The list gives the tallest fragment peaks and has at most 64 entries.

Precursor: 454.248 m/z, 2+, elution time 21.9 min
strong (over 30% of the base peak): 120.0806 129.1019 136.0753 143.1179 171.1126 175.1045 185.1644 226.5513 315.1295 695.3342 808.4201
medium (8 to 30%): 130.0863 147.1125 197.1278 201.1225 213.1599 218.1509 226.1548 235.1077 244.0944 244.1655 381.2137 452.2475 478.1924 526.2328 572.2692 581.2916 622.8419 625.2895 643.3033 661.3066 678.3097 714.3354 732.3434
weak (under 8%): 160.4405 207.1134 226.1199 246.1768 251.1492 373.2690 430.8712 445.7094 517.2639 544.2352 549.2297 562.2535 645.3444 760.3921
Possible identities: {"VINEAYAK": "toss-up, 50%", "VLNEAYAK": "toss-up, 50%"}
The I/L forms fit the peaks equally well.
Observed mass: 906.481 Da
Peak identities, assuming the first:
129.1019: y1-H2O+
130.0863: y1-NH3+
136.0753: immonium Y
147.1125: y1+
185.1644: a2+
201.1225: y2-NH3+
213.1599: b2+
218.1509: y2+
315.1295: int(NEA)
381.2137: y3+
452.2475: y4+
478.1924: int(NEAY)
581.2916: y5+
678.3097: y6-NH3+
695.3342: y6+
808.4201: y7+

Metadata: Organism: Fervidobacterium changbaicum. Experimental condition: strain: CBS-1; genome: CP026721. The digest was prepared with trypsin. Acquisition instrument: Orbitrap Exploris 480.